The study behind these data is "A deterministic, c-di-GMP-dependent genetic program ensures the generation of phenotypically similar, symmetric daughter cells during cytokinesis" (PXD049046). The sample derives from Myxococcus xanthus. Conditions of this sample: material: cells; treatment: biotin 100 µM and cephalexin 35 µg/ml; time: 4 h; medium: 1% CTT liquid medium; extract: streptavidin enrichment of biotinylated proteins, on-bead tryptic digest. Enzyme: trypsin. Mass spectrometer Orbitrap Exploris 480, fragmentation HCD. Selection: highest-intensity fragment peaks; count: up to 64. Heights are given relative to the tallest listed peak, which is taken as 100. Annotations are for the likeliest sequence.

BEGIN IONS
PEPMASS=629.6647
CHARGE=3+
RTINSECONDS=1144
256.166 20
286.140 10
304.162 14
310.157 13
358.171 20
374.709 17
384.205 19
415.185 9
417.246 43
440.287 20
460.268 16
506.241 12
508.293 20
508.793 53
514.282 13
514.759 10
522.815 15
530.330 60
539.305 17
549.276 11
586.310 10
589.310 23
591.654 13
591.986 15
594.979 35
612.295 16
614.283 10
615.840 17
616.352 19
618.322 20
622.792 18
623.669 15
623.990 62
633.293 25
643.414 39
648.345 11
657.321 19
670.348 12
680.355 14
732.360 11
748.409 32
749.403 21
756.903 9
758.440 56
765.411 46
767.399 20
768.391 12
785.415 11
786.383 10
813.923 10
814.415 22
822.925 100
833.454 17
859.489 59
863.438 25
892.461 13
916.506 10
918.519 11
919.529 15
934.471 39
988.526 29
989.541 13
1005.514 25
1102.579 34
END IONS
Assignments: 304.162 is y2 +ER, 417.246 is y3 +L, 530.330 is y4 +I, 643.414 is y5 +I, 758.440 is y6 +D, 859.489 is y7 +T, 988.526 is y8 +E, 1102.579 is y9 +N, 615.840 is y10^2 +K, 680.355 is y11^2 +E, 765.411 is y13^2 +GL, 822.925 is y14^2 +D, 591.654 is y15^3 +K, 358.171 is b3 +NKD, 657.321 is b6 +GLE, 785.415 is b7 +K, 514.759 is b9^2 +NE, 622.792 is b11^2 +TD, 756.903 is y13-17^2, 813.923 is y14-18^2, 814.415 is y14-17^2, 767.399 is b7-18, 768.391 is b7-17, 384.205 is b7-18^2, 506.241 is b9-17^2, 614.283 is b11-17^2, 623.990 is p-17^3, 286.140 is int DGL, 415.185 is int DGLE, 591.986 is y15^3 M+1
Assignment: NKDGLEKNETDIILER 99%
Modified residues: none
Theoretical neutral mass: 1885.9745 Da
Order taken from the database: G4-L5, E15-R16